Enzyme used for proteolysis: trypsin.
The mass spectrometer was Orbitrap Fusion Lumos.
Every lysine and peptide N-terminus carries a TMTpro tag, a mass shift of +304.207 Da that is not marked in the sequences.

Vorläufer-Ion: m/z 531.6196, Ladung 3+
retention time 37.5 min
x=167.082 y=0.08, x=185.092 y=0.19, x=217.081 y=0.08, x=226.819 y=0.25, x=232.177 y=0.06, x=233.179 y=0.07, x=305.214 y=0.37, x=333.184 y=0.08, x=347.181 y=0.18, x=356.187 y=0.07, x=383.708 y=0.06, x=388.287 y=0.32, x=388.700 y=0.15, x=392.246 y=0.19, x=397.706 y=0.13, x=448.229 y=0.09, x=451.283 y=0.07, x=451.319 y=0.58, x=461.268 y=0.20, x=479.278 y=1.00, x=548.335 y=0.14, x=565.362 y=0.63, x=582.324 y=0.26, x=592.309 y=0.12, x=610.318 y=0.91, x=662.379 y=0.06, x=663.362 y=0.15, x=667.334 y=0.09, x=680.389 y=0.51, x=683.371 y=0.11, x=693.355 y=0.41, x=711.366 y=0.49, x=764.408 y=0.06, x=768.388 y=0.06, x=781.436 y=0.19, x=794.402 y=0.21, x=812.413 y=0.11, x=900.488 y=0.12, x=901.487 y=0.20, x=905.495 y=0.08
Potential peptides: {"SSMTTTDNK": "secure, 99%"}
Chemical formula: C53[13C]14H115N13[15N]4O24S; Precursor error: -0.2 ppm; Matched intensity: 75%; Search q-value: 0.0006; Stretches of unproven order: none
Labelled peaks:
x=167.082 y=0.08 (none), x=185.092 y=0.19 (none), x=217.081 y=0.08 (TD internal), x=226.819 y=0.25 (none), x=232.177 y=0.06 (none), x=233.179 y=0.07 (none), x=305.214 y=0.37 (whole tag), x=333.184 y=0.08 (none), x=347.181 y=0.18 (none), x=356.187 y=0.07 (none), x=383.708 y=0.06 (none), x=388.287 y=0.32 (none), x=388.700 y=0.15 (none), x=392.246 y=0.19 (b1), x=397.706 y=0.13 (none), x=448.229 y=0.09 (none), x=451.283 y=0.07 (a2), x=451.319 y=0.58 (y1), x=461.268 y=0.20 (b2-18), x=479.278 y=1.00 (b2), x=548.335 y=0.14 (y2-17), x=565.362 y=0.63 (y2), x=582.324 y=0.26 (a3), x=592.309 y=0.12 (b3-18), x=610.318 y=0.91 (b3), x=662.379 y=0.06 (y3-18), x=663.362 y=0.15 (y3-17), x=667.334 y=0.09 (none), x=680.389 y=0.51 (y3), x=683.371 y=0.11 (a4), x=693.355 y=0.41 (b4-18), x=711.366 y=0.49 (b4), x=764.408 y=0.06 (y4-17), x=768.388 y=0.06 (none), x=781.436 y=0.19 (y4), x=794.402 y=0.21 (b5-18), x=812.413 y=0.11 (b5), x=900.488 y=0.12 (none), x=901.487 y=0.20 (none), x=905.495 y=0.08 (none)